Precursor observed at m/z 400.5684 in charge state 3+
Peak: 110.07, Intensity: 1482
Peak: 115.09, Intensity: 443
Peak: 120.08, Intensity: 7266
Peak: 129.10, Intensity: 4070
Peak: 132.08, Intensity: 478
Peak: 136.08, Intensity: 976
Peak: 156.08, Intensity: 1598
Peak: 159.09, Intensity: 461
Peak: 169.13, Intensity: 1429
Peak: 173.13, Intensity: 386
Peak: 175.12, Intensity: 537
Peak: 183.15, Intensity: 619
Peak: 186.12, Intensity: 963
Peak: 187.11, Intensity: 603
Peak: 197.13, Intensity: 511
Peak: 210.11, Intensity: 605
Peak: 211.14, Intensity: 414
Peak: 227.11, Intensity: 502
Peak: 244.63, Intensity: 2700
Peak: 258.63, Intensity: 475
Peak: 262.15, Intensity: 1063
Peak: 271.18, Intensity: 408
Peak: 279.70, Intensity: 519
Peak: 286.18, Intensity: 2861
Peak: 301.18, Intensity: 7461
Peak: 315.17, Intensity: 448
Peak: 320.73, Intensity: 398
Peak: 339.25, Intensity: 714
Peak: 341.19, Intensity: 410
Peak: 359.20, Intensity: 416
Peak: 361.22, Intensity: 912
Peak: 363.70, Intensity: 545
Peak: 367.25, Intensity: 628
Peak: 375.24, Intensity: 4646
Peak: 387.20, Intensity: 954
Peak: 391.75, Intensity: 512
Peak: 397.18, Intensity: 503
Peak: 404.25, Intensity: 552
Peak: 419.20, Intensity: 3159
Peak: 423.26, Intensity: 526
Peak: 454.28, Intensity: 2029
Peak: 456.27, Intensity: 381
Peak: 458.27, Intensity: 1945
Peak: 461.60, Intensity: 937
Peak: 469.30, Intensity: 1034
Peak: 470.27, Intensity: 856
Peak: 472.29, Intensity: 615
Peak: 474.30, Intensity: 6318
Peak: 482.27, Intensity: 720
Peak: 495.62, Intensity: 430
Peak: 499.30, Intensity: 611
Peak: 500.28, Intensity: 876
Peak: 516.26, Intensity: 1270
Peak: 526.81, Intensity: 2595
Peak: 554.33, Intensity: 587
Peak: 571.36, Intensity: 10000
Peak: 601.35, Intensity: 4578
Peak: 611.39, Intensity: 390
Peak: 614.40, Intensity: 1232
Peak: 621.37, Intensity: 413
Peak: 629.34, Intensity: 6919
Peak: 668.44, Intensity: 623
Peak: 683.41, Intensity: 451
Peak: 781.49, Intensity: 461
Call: FDRPLPVSRL
Posterior probability: 99%
Calculated mass: 1198.6822 Da
Matched intensity: 58%
Bonds covered: 7 of 9
From protein: Proteasome subunit alpha type-1 (PSMA1, P25786)
Residues: 99-108
Organism: Homo sapiens
Precursor neutral mass: 1198.683 Da
Stretches of unproven order: S8-L10
Fragment assignments:
120.08	imm(F)
169.13	internal-PV-CO
183.15	internal-PL-CO
187.11	internal-VS
197.13	internal-PV
210.11	b3 2+
211.14	internal-PL
258.63	b4 2+
286.18	y5 2+
315.17	b5 2+
363.70	b6 2+
367.25	internal-RPL
375.24	y3
419.20	b3
469.30	y8 2+
474.30	y4
482.27	internal-DRPL
516.26	b4
526.81	y9 2+
554.33	y5-NH3
571.36	y5
601.35	a5
629.34	b5
781.49	y7

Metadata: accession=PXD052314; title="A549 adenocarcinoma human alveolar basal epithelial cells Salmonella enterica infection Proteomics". The study's record names Escherichia coli and Homo sapiens. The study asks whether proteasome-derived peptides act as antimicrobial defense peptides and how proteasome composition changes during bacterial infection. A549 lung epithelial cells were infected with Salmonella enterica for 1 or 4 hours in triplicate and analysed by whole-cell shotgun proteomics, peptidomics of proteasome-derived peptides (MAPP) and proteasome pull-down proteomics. The sample: strain: A549; material: cells. The experiment did not involve protease digestion of the sample. Run on Orbitrap Exploris 480, fragmented with HCD.